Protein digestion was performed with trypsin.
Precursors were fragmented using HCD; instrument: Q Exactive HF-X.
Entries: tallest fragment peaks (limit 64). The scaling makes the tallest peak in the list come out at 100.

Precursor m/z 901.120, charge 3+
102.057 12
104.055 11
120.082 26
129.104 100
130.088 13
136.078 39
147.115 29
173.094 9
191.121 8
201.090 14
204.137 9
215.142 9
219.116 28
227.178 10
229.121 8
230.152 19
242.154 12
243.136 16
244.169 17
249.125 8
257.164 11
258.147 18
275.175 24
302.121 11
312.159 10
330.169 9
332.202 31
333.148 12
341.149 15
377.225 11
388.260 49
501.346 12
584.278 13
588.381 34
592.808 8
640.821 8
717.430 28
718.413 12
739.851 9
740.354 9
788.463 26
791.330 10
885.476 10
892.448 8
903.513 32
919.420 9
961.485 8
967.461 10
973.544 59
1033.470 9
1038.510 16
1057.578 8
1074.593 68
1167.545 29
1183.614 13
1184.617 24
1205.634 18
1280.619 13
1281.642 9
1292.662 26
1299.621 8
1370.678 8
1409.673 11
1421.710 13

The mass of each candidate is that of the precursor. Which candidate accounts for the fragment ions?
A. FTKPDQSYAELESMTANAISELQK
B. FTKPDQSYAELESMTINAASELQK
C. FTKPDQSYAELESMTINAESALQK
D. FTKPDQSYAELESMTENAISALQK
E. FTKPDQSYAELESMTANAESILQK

Candidate E: FTKPDQSYAELESMTANAESILQK.

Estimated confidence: very high
What each peak is: 102.057 = immonium E, 104.055 = immonium M, 120.082 = immonium F, 129.104 = y1-H2O+, 130.088 = y1-NH3+, 136.078 = immonium Y, 147.115 = y1+, 173.094 = internal TA, 201.090 = internal AE, 215.142 = internal EL-CO, 227.178 = internal IL, 230.152 = internal TK, 242.154 = internal LQ, 243.136 = internal EL, 249.125 = b2+, 257.164 = y2-H2O+, 258.147 = y2-NH3+, 275.175 = y2+, 312.159 = internal LES-H2O, 330.169 = internal LES, 341.149 = internal PDQ, 377.225 = b3+, 388.260 = y3+, 501.346 = y4+, 584.278 = b10++, 588.381 = y5+, 640.821 = b11++, 717.430 = y6+, 739.851 = b13-H2O++, 740.354 = b13-H2O++ iso1, 788.463 = y7+, 885.476 = y8-NH3+, 967.461 = b8+, 973.544 = y9+, 1038.510 = b9+, 1074.593 = y10+, 1167.545 = b10+, 1205.634 = y11+, 1280.619 = b11+, 1292.662 = y12+, 1409.673 = b12+, 1421.710 = y13+